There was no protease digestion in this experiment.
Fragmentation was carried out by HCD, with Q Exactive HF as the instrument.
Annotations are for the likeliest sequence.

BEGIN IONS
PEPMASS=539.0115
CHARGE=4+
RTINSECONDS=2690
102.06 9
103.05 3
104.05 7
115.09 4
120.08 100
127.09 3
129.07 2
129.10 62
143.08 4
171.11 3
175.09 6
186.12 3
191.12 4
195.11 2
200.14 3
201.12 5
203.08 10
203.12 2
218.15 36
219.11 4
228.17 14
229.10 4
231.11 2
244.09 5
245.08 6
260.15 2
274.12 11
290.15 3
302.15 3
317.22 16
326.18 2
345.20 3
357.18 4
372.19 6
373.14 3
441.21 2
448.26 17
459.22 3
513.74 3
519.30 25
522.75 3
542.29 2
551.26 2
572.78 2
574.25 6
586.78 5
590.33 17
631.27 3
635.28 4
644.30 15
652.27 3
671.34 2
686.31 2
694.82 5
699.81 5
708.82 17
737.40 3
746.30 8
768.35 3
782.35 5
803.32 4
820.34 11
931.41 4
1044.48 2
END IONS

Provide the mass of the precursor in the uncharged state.
2152.017 Da, the result of (m/z minus 1.00728) times 4.

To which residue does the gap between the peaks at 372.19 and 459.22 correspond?
Between the peaks lies a gap of 87.03, matching serine (S), for which the residue mass is 87.03.

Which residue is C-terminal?
The residue is alanine (A).

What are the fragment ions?
218.15 (y2); 317.22 (y3); 448.26 (y4); 519.30 (y5); 260.15 (y5^2); 590.33 (y6); 737.40 (y7); 200.14 (b2); 372.19 (b4); 459.22 (b5); 574.25 (b6); 631.27 (b7); 746.30 (b8); 803.32 (b9); 931.41 (b10); 522.75 (b11^2); 551.26 (b12^2); 586.78 (b13^2); 644.30 (b14^2); 708.82 (b15^2); 782.35 (b16^2); 201.12 (y2-NH3); 120.08 (b3-H2O^2); 441.21 (b5-H2O); 513.74 (b11-H2O^2); 635.28 (b14-H2O^2); 699.81 (b15-H2O^2); 115.09 (int(AA-CO)); 129.07 (int(AG)); 143.08 (int(AA)); 171.11 (int(IG)); 175.09 (int(AM-CO)); 186.12 (int(GK)); 191.12 (int(FA-CO)); 203.08 (int(AM)); 203.12 (int(MV-CO)); 219.11 (int(FA)); 228.17 (int(VK)); 231.11 (int(MV)); 244.09 (int(AGD)); 245.08 (int(DE)); 274.12 (int(AAM)); 290.15 (int(FAA)); 302.15 (int(AMV)); 357.18 (int(IGAD)); 373.14 (int(GADE)); 102.06 (imm. E); 104.05 (imm. M)

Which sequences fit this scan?
1. KAGDSDGDGKIGADEFAAMVKA: confident

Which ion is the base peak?
The signal at m/z 120.08 is annotated b3-H2O^2: the first 3 residues (KAG), charge 2+ after loss of water.

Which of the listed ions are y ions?
y2, y3, y4, y5, y6 and y7.

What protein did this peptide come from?
Parvalbumin (D2KQG1), residues 88 to 109.

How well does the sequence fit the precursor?
We calculate m/z 539.0099, so the error is +2.9 ppm.